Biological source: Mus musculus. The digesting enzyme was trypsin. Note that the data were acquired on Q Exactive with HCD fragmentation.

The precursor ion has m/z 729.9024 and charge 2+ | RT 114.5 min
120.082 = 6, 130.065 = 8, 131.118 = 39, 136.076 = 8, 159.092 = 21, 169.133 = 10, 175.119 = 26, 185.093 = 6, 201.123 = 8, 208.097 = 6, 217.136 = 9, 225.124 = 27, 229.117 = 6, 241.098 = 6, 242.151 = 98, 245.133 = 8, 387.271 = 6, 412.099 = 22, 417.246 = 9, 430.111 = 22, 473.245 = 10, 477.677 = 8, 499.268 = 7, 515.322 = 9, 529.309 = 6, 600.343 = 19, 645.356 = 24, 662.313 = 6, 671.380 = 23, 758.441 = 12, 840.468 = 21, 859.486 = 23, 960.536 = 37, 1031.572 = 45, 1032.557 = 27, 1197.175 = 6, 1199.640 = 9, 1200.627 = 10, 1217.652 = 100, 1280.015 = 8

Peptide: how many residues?
Length: 12 residues.

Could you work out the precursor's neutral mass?
By the relation M = (m/z − 1.00728) × 2, M is 1457.790 Da.

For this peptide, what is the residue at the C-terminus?
Arginine [R].

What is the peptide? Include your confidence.
LQWATTILDIER
Certainty: 0.99

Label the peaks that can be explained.
159.092 imm W | 175.119 y1 | 201.123 int(LD-CO) | 225.124 b2-NH3 | 229.117 int(LD) | 242.151 b2 | 417.246 y3 | 499.268 b4 | 645.356 y5 | 758.441 y6 | 859.486 y7 | 960.536 y8 | 1031.572 y9 | 1199.640 y10-H2O | 1200.627 y10-NH3 | 1217.652 y10

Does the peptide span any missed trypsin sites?
None were missed.

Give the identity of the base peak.
What appears at m/z 1217.652 is y10, namely the last 10 residues (WATTILDIER), charge 1+.

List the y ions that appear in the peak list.
y1, y3, y5, y6, y7, y8, y9 and y10.

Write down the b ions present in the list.
b2 and b4.